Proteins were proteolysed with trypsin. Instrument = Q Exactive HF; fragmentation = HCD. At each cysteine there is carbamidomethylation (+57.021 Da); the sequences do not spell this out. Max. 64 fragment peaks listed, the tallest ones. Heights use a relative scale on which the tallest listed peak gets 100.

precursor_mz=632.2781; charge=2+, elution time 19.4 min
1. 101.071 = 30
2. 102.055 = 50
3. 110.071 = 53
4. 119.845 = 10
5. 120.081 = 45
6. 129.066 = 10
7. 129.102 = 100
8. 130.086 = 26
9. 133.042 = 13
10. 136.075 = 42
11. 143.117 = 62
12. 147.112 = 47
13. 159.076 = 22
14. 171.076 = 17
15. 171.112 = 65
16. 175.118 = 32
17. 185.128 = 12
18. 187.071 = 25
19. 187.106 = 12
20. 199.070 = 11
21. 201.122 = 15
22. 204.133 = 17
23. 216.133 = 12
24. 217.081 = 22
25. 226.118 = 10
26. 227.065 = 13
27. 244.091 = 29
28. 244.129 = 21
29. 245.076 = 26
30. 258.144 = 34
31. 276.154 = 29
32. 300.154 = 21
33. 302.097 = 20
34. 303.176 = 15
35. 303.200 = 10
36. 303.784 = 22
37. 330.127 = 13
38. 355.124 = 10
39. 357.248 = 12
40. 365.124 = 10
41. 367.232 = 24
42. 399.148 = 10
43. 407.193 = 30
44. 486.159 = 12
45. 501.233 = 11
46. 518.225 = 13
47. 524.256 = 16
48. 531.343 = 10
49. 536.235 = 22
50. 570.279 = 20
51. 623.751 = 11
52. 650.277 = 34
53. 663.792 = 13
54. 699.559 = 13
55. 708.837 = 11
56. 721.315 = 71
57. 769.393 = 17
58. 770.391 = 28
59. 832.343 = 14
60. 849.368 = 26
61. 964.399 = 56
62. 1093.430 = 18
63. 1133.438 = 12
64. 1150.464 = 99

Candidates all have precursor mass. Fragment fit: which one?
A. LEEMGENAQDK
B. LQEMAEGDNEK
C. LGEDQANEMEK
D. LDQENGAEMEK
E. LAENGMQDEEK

LGEDQANEMEK (C). Matched b and y ion counts: 2 for A, 3 for B, 11 for C, 6 for D and 4 for E.

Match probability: 0.99
Peak assignments: 147.112 is y1 | 276.154 is y2 | 407.193 is y3 | 536.235 is y4 | 650.277 is y5 | 721.315 is y6 | 849.368 is y7 | 964.399 is y8 | 1150.464 is y10 | 171.112 is b2 | 300.154 is b3 | 129.102 is y1-H2O | 130.086 is y1-NH3 | 258.144 is y2-H2O | 518.225 is y4-H2O | 832.343 is y7-NH3 | 1133.438 is y10-NH3 | 143.117 is a2 | 159.076 is int. GE-CO | 187.071 is int. GE | 217.081 is int. ED-CO | 227.065 is int. ED-H2O | 244.091 is int. DQ | 245.076 is int. ED | 302.097 is int. GED | 101.071 is Q immonium | 102.055 is E immonium